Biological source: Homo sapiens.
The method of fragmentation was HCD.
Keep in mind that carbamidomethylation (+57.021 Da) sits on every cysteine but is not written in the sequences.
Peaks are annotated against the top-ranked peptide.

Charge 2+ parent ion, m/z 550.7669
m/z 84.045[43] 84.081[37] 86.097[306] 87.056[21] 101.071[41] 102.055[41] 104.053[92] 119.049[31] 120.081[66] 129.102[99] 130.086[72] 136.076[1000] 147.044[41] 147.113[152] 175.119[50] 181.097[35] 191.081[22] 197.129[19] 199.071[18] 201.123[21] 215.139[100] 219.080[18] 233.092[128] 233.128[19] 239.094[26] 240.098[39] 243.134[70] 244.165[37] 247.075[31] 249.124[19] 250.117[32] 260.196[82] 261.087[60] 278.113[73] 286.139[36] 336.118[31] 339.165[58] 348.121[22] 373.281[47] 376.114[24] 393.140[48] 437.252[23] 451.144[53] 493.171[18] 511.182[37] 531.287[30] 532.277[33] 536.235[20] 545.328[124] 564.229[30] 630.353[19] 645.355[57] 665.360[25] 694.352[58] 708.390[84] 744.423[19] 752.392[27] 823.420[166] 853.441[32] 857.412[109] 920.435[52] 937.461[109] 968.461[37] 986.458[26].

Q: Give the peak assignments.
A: 136.076: imm Y; 86.097: imm L/I; 823.420: y7; 147.113: y1; 545.328: y5; 937.461: y8; 129.102: y1-H2O; 708.390: y6; 260.196: y2; 278.113: b2; 130.086: y1-NH3; 261.087: b2-NH3; 451.144: DYGD internal; 920.435: y8-NH3; 393.140: b3; 373.281: y3; 84.081: imm K-NH3; 286.139: GDI internal; 250.117: a2; 336.118: DYG internal; 376.114: b3-NH3; 87.056: imm N

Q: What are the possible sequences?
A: YNDYGDIIK
ID confidence: very strong, 99%